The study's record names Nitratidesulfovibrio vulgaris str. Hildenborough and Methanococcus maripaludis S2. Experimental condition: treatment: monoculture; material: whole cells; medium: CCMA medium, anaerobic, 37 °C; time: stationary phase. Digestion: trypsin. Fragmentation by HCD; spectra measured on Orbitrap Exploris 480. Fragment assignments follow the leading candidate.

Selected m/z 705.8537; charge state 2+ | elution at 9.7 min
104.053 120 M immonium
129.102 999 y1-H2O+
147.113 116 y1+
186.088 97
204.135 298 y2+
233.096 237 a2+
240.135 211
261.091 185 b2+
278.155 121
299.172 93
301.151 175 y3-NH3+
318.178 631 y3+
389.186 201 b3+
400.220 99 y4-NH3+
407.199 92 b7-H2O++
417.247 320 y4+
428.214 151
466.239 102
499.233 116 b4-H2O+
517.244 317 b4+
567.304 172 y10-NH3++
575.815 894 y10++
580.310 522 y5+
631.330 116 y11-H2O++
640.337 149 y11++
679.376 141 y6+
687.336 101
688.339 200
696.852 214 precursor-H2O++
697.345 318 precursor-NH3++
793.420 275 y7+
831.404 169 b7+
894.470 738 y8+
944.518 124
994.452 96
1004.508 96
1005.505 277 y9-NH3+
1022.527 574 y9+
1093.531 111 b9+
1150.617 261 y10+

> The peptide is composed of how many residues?
It has 12 residues.

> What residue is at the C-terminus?
Lysine (K).

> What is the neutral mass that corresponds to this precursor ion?
Computed: 1409.693 Da. Method: (m/z − 1.00728) × 2.

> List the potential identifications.
MEKQTNVYVNGK - 90%

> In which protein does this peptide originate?
DNA-directed RNA polymerase subunit beta (rpoB1, Q6LXI9, Methanococcus maripaludis), residues 1 to 12.